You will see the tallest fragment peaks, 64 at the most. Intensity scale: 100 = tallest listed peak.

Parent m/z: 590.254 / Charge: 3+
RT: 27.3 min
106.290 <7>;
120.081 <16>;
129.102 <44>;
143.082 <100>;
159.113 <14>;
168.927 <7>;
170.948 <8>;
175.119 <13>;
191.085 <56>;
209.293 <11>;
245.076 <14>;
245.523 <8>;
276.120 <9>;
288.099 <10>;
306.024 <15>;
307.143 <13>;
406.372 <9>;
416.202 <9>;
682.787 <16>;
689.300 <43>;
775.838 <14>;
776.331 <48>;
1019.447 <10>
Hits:
1. SMSVDETDKSPC[+57.0215]EAGR 90%
Mods: carbamidomethylation on C12
Monoisotopic mass: 1767.7404 Da
Matched intensity: 45%
Protein match: Cordon-bleu protein-like 1 (COBLL1, Q53SF7)
Protein's organism: Homo sapiens
Observed mass: 1767.740 Da
Order not fixed by the main ion series: S1-M2, S3-V4, D5-T7, D8-K9, P11-G15
Matched peaks:
175.119	y1
689.300	y6
776.331	y7
1019.447	y9
682.787	y12^2
775.838	y14^2
288.099	b3-H2O
191.085	a2
245.076	internal DE

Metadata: Species: Homo sapiens. Protease for the digest: trypsin. Data acquired on Q Exactive HF.